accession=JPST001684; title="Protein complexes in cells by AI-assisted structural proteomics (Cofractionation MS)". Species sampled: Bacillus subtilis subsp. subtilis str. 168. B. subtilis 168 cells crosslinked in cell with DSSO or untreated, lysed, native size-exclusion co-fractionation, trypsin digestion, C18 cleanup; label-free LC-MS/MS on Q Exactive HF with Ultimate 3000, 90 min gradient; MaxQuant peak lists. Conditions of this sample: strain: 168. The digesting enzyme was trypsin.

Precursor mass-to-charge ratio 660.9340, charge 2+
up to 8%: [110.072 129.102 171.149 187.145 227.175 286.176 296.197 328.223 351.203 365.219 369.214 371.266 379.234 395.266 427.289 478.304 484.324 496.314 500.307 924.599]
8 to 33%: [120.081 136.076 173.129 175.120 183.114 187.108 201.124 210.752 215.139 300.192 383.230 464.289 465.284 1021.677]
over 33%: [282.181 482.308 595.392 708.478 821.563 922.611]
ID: LSVVTLIIPPLR
Confidence in the match: near certain, 99%
PTMs: none
Cleavages seen: 8 of 11
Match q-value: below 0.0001
Neutral mass: 1319.853 Da
Residues whose order the peaks leave open: L1-S2, P9-L11
Labelled peaks:
- 173.129: a(2)
- 175.120: y(1)
- 183.114: b(2)-H2O
- 187.108: int SV
- 187.145: int TL-CO
- 201.124: b(2)
- 215.139: int TL
- 227.175: int LI
- 282.181: b(3)-H2O
- 286.176: int SVV
- 300.192: b(3)
- 328.223: int TLI
- 427.289: int VTLI
- 465.284: y(4)-NH3
- 482.308: y(4)
- 500.307: b(5)
- 595.392: y(5)
- 708.478: y(6)
- 821.563: y(7)
- 922.611: y(8)
- 1021.677: y(9)